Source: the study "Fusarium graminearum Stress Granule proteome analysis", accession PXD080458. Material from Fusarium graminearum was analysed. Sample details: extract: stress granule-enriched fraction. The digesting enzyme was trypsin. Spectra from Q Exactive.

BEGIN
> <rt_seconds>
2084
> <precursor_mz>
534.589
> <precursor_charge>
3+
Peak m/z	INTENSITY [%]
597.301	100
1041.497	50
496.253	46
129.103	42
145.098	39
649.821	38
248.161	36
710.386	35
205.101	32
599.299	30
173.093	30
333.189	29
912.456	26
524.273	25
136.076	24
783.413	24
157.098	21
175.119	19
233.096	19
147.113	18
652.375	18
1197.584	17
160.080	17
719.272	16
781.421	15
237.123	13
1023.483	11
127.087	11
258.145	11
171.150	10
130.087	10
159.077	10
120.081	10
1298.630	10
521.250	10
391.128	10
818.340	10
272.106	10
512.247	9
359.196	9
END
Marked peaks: 147.11 (y1); 248.16 (y2); 524.27 (y4); 652.38 (y5); 783.41 (y6); 912.46 (y7); 1041.50 (y8); 521.25 (y8++); 1197.58 (y10); 599.30 (y10++); 1298.63 (y11); 649.82 (y11++); 173.09 (b2); 129.10 (y1-H2O); 130.09 (y1-NH3); 359.20 (y3-H2O); 1023.48 (y8-H2O); 512.25 (y8-H2O++); 145.10 (a2); 157.10 (int. GV); 159.08 (int. TG); 205.10 (int. TM-CO); 233.10 (int. TM); 258.15 (int. TGV); 120.08 (immonium F)
Match: ATMTGVEEMKFETK, confident, 99%
Mods: none
Chemical formula: C68H112N16O24S2
Explained intensity: 60%
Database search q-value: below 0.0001
Taxon: Gibberella zeae
Order taken from the database: A1-T2, G5-V6, F11-E12
Another precursor seems to contribute: GAAEM(+15.99)GADVAITYASR, charge 3, m/z 533.59; its peaks: 175.12 (y1); 333.19 (y3); 496.25 (y4); 597.30 (y5); 710.39 (y6); 719.27 (b8); 781.42 (y7); 818.34 (b9)